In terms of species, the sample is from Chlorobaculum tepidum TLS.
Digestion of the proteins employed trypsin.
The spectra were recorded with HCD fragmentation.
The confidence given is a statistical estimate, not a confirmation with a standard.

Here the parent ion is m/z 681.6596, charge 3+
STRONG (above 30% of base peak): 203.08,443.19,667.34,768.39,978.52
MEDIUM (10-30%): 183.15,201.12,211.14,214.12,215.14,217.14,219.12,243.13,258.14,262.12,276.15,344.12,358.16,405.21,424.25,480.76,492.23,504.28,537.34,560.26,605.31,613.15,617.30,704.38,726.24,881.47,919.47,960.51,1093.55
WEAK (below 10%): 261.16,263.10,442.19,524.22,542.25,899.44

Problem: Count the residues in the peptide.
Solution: The peptide is 17 residues long.

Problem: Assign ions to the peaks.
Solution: 405.21 -> y3; 504.28 -> y4; 667.34 -> y5; 768.39 -> y6; 881.47 -> y7; 978.52 -> y8; 1093.55 -> y9; 214.12 -> b2; 443.19 -> b4; 542.25 -> b5; 960.51 -> y8-H2O; 480.76 -> y8-H2O++; 183.15 -> int(PL-CO); 201.12 -> int(VT); 211.14 -> int(PL); 215.14 -> int(LT); 262.12 -> int(FN); 263.10 -> int(FD); 344.12 -> int(NND); 524.22 -> int(FNFD)

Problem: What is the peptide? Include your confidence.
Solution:
#1 VNNDVFNFDPLTYVTER 90%

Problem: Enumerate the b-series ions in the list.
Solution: b2, b4 and b5.

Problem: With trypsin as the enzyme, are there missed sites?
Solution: The peptide contains none.

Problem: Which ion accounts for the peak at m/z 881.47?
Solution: The ion y7 accounts for m/z 881.47: the last 7 residues (LTYVTER), charge 1+.